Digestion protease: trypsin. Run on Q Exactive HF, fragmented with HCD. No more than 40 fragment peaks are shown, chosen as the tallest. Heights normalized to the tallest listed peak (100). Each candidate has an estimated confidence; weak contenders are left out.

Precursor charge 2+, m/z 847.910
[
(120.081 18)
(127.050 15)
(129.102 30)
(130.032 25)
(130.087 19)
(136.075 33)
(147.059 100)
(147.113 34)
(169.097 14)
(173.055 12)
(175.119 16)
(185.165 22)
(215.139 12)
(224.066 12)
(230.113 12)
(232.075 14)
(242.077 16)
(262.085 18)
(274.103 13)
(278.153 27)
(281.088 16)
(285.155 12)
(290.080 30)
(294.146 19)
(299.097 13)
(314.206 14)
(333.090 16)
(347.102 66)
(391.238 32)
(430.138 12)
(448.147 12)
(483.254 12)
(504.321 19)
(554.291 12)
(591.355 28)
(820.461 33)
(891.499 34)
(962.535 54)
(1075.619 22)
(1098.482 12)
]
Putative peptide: GDC[Propionamide]GDTLAATQSLLMK
Conf.: 75%
Peak assignments: y1 147.113; y2 278.153; y3 391.238; y4 504.321; y5 591.355; y7 820.461; y8 891.499; y9 962.535; y10 1075.619; b2 173.055; b3 347.102; y1-H2O 129.102; y1-NH3 130.087; internal TL 215.139; internal TQ 230.113; internal C[Propionamide]G 232.075; internal DC[Propionamide]-CO 262.085; internal GDT 274.103; internal DC[Propionamide] 290.080; internal SLL 314.206; internal C[Propionamide]GDT 448.147